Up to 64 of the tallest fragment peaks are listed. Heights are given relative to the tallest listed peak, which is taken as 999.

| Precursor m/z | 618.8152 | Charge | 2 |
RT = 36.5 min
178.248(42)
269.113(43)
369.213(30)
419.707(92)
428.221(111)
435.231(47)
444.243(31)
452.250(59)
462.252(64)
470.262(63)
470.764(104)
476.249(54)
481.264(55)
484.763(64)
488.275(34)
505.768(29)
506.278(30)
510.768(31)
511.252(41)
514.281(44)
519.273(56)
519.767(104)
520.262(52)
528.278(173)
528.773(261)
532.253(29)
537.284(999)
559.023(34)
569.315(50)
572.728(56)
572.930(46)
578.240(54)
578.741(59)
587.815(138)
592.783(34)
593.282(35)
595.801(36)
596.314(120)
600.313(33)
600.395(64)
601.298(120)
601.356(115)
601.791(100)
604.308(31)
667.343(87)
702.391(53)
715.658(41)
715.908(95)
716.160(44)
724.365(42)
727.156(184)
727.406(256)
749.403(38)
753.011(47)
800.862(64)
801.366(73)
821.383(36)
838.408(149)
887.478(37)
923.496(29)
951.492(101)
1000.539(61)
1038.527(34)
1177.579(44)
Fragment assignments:
- b9++, 528.278
- b7-NH3, 838.408
- b7++, 428.221
- b9-NH3++, 519.767
- b8-NH3, 951.492
- b7-NH3++, 419.707
- b5-NH3, 667.343
- b8++, 484.763
- b9-H2O++, 519.273
- b4-NH3, 481.264
- b8-NH3++, 476.249
- y2, 269.113
- b6-NH3, 724.365
- b9-NH3, 1038.527
- y9-NH3++, 532.253
Putative IDs: {"RRNAWGNLSY": 0.90}
Mods: none
Monoisotopic mass: 1235.6160 Da
Bonds covered: 3 of 9
Measured neutral mass: 1235.616 Da
Order taken from the database: R1-N7

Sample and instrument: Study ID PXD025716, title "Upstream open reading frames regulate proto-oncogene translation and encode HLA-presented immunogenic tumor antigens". The origin of the sample is Homo sapiens. The sample: material: CD34-enriched hematopoietic progenitor cells from mobilized blood; clinical group: benign (no hematological malignancy); extract: HLA class I peptides (W6/32 immunoaffinity); method: nano-LC-MS/MS, Orbitrap Fusion Lumos, CID, positive. The peptides under study were measured in the absence of a protease digestion step. Peptide fragmentation: CID.